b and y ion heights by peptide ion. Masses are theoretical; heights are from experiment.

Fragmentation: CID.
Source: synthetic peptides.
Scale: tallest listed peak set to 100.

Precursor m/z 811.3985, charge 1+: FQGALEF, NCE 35
```text
276.134 : 4 b2
295.129 : 3 y2
333.156 : 4 b3
404.193 : 14 b4
408.213 : 4 y3
517.277 : 26 b5
536.271 : 10 y5
646.320 : 100 b6
664.330 : 13 y6
```

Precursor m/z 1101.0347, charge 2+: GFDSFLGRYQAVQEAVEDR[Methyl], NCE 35
```text
603.310 : 6 y5
732.352 : 1 y6
739.373 : 1 y12++
767.884 : 2 y13++
824.426 : 1 y14++
860.411 : 3 y7
880.431 : 3 b8
941.476 : 100 y16++
959.479 : 3 y8
998.990 : 5 y17++
1030.516 : 4 y9
1043.495 : 2 b9
1158.575 : 3 y10
1171.553 : 2 b10
1242.590 : 3 b11
1321.638 : 6 y11
1341.659 : 5 b12
1469.717 : 3 b13
1598.760 : 6 b14
1669.797 : 1 b15
1768.865 : 1 b16
1897.908 : 5 b17
```

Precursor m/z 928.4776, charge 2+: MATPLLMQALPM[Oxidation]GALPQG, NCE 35
```text
301.151 : 15 y3
414.235 : 7 y4
514.269 : 4 b5
627.353 : 5 b6
689.329 : 2 y7
758.394 : 10 b7
786.381 : 100 y8
886.453 : 6 b8
899.466 : 23 y9
957.490 : 10 b9
970.503 : 4 y10
1070.574 : 89 b10
1098.561 : 19 y11
1229.602 : 8 y12
1342.686 : 4 y13
1442.720 : 10 b14
1552.823 : 4 y15
1555.804 : 36 b15
```

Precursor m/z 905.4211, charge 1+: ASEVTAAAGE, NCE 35
```text
418.193 : 5 y5
488.235 : 2 b5
519.241 : 9 y6
559.272 : 14 b6
618.309 : 2 y7
630.309 : 34 b7
701.346 : 100 b8
758.368 : 39 b9
834.384 : 2 y9
```

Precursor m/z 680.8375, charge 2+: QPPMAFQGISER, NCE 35
```text
304.162 : 12 y2
345.182 : 2 y6++
391.194 : 92 y3
418.717 : 2 y7++
454.212 : 12 b4
504.278 : 4 y4
525.249 : 4 b5
561.299 : 42 y5
568.282 : 14 y10++
616.808 : 5 y11++
672.317 : 100 b6
689.358 : 27 y6
800.376 : 8 b7
836.426 : 16 y7
857.397 : 3 b8
907.463 : 11 y8
970.482 : 21 b9
1038.504 : 3 y9
1057.514 : 4 b10
1186.556 : 4 b11
```

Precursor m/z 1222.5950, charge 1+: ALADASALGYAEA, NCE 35
```text
510.219 : 1 y5
529.262 : 1 b6
600.299 : 7 b7
623.304 : 9 y6
694.341 : 4 y7
713.383 : 33 b8
770.404 : 8 b9
781.373 : 4 y8
852.410 : 6 y9
933.468 : 84 b10
967.437 : 1 y10
1004.505 : 66 b11
1038.474 : 8 y11
1133.547 : 100 b12
1151.558 : 2 y12
```

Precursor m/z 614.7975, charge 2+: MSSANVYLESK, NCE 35
```text
219.080 : 17 b2
234.145 : 18 y2
306.112 : 3 b3
363.187 : 16 y3
377.149 : 4 b4
426.727 : 1 y7++
462.245 : 1 y8++
476.271 : 27 y4
491.192 : 9 b5
505.761 : 11 y9++
549.277 : 9 y10++
590.260 : 25 b6
639.335 : 100 y5
738.403 : 30 y6
753.324 : 7 b7
852.446 : 56 y7
866.408 : 8 b8
923.483 : 25 y8
995.450 : 15 b9
1010.515 : 89 y9
1082.482 : 6 b10
1097.547 : 40 y10
```

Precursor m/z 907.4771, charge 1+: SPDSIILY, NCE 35
```text
300.119 : 4 b3
387.151 : 3 b4
500.235 : 22 b5
613.319 : 84 b6
726.403 : 100 b7
820.445 : 2 y7
```

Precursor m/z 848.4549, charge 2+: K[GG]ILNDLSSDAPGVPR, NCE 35
```text
272.172 : 27 y2
356.229 : 15 b2
371.240 : 5 y3
399.709 : 3 y8++
428.262 : 9 y4
443.225 : 2 y9++
469.313 : 18 b3
493.269 : 9 b8++
499.767 : 3 y10++
525.314 : 100 y5
557.280 : 5 y11++
583.356 : 14 b4
586.301 : 5 b10++
596.352 : 68 y6
614.302 : 7 y12++
634.828 : 3 b11++
663.338 : 5 b12++
670.844 : 7 y13++
698.383 : 37 b5
711.378 : 13 y7
712.873 : 9 b13++
727.386 : 4 y14++
798.410 : 29 y8
811.467 : 36 b6
885.442 : 51 y9
898.499 : 14 b7
985.531 : 8 b8
998.527 : 26 y10
1100.558 : 43 b9
1113.553 : 22 y11
1171.595 : 52 b10
1227.596 : 36 y12
1268.648 : 4 b11
1325.670 : 5 b12
1340.680 : 51 y13
1424.738 : 52 b13
1453.765 : 2 y14
1521.791 : 2 b14
```

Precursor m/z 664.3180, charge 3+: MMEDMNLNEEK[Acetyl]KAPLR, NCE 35
```text
263.088 : 5 b2
385.256 : 3 y3
392.131 : 2 b3
456.293 : 2 y4
506.793 : 1 y8++
507.158 : 3 b4
563.814 : 5 y9++
620.356 : 7 y10++
638.198 : 2 b5
677.378 : 6 y11++
742.898 : 11 y12++
800.412 : 25 y13++
803.849 : 1 b13++
865.325 : 100 b7
930.453 : 31 y15++
```

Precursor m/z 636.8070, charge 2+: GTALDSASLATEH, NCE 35
```text
230.114 : 4 b3
285.119 : 3 y2
343.198 : 15 b4
386.167 : 48 y3
457.204 : 62 y4
458.225 : 30 b5
465.712 : 1 y9++
522.254 : 5 y10++
545.257 : 17 b6
557.772 : 18 y11++
570.288 : 32 y5
608.296 : 4 y12++
616.294 : 38 b7
657.320 : 73 y6
703.326 : 14 b8
728.357 : 35 y7
815.389 : 56 y8
816.410 : 44 b9
887.447 : 29 b10
930.416 : 100 y9
988.495 : 3 b11
1043.500 : 21 y10
1114.537 : 7 y11
1117.537 : 2 b12
```

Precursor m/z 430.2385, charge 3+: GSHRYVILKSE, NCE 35
```text
145.061 : 2 b2
148.060 : 4 y1
219.614 : 5 b4++
235.092 : 14 y2
238.639 : 1 y4++
282.120 : 4 b3
295.181 : 10 y5++
301.146 : 21 b5++
344.716 : 4 y6++
350.680 : 100 b6++
363.187 : 19 y3
407.222 : 44 b7++
438.221 : 6 b4
463.764 : 15 b8++
476.271 : 37 y4
504.298 : 35 y8++
527.811 : 19 b9++
571.327 : 21 b10++
572.827 : 56 y9++
589.356 : 57 y5
601.284 : 7 b5
688.424 : 5 y6
700.353 : 15 b6
813.437 : 5 b7
851.487 : 1 y7
926.521 : 9 b8
```

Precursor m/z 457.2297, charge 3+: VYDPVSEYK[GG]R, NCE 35
```text
175.119 : 2 y1
209.132 : 2 y2++
263.139 : 10 b2
290.664 : 3 y3++
355.185 : 5 y4++
378.166 : 8 b3
398.701 : 12 y5++
417.257 : 7 y2
448.235 : 7 y6++
475.219 : 4 b4
496.762 : 39 y7++
554.275 : 100 y8++
574.287 : 7 b5
580.320 : 8 y3
598.285 : 3 b9++
635.807 : 22 y9++
661.319 : 1 b6
709.363 : 3 y4
790.362 : 2 b7
796.395 : 8 y5
```